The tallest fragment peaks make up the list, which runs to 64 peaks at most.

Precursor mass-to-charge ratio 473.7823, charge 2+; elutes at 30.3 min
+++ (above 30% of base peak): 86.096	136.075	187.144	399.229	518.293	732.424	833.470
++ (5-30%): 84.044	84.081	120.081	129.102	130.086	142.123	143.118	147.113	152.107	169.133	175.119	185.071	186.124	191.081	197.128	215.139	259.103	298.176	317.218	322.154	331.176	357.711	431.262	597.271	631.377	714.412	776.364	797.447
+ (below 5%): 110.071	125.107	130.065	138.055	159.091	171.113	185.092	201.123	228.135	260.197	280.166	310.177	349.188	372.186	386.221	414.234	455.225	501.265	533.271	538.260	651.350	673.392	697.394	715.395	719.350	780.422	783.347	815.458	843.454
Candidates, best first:
1) ITTLSNGLK - 99%
PTMs: none
Chemical formula: C41H75N11O14
Calculated monoisotopic mass: 945.5495 Da
Matched intensity: 67%
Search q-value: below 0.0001
Source protein: Complex III subunit II (KIW84_045995, A0A9D4XLW6)
Position in protein: 127-135
Protein's organism: Pisum sativum
Measured neutral mass: 945.550 Da
Residues the ladder does not order: none
Peak labels: immonium L/I at 86.10 | y7 at 732.42 | y8 at 833.47 | a2 at 187.14 | y5 at 518.29 | y6 at 631.38 | y1-H2O at 129.10 | b2 at 215.14 | immonium K-NH3 at 84.08 | y1 at 147.11 | y1-NH3 at 130.09 | b2-H2O at 197.13 | y3 at 317.22 | b3-H2O at 298.18 | internal GL-CO at 143.12 | y4 at 431.26 | y7-H2O++ at 357.71 | internal SNG at 259.10 | y7-H2O at 714.41 | y8-H2O at 815.46 | y7-NH3 at 715.40 | y5-NH3 at 501.27 | y2 at 260.20 | internal GL at 171.11 | internal LSNG at 372.19 | y4-NH3 at 414.23 | internal LS at 201.12

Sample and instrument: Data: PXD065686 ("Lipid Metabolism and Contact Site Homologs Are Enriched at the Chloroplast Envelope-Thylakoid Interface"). Sample source (organism): Lathyrus oleraceus. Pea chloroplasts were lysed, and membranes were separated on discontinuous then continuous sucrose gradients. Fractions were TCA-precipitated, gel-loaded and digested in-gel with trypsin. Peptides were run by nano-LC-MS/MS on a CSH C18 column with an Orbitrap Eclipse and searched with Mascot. Experimental condition: material: chloroplast membrane fraction; extract: sucrose gradient membrane fraction, in-gel tryptic digest. The proteins had been digested by trypsin. The spectra were recorded on Orbitrap Eclipse.